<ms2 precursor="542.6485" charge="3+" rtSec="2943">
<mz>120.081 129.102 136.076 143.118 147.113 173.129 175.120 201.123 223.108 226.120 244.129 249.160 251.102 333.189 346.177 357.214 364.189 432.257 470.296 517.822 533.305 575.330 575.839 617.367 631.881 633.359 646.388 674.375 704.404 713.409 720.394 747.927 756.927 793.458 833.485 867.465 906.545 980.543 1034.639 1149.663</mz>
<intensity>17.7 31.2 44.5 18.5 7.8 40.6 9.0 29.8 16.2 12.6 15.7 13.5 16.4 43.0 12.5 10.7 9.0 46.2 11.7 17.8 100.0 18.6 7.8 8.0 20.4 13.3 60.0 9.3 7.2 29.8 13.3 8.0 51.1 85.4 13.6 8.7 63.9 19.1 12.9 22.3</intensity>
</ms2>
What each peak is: 120.081 Imm-F, 136.076 Imm-Y, 173.129 a2, 175.120 y1, 201.123 b2, 223.108 int(SY-CO), 244.129 int(DK), 251.102 int(SY), 333.189 y3, 346.177 b3-H2O, 357.214 int(LDK), 364.189 b3, 432.257 y4, 470.296 int(LDKL), 517.822 y9++, 533.305 y5, 575.330 y10++, 631.881 y11++, 646.388 y6, 704.404 y12-H2O++, 713.409 y12++, 720.394 b6, 747.927 y13-H2O++, 756.927 y13++, 793.458 y7, 833.485 b7, 906.545 y8, 980.543 b8, 1034.639 y9, 1149.663 y10
Proposed sequence: LSYLDKLFLTVTGR (0.99)
Mods: none
Monoisotopic mass: 1624.9188 Da
Precursor error: +3.0 ppm
Explained intensity: 87%
Source protein: TonB-dependent receptor plug (Celly_2497, F0RI33)
Species: Cellulophaga lytica
Observed mass: 1624.924 Da
Order not fixed by the main ion series: T12-G13

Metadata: Species in the dataset: Cellulophaga lytica and Pseudosulfitobacter pseudonitzschiae. Sample details: material: cells from agar colonies; medium: RMAR agar (1.2% agar). Cleaved with trypsin. Which instrument and fragmentation? Orbitrap Exploris 480 and HCD.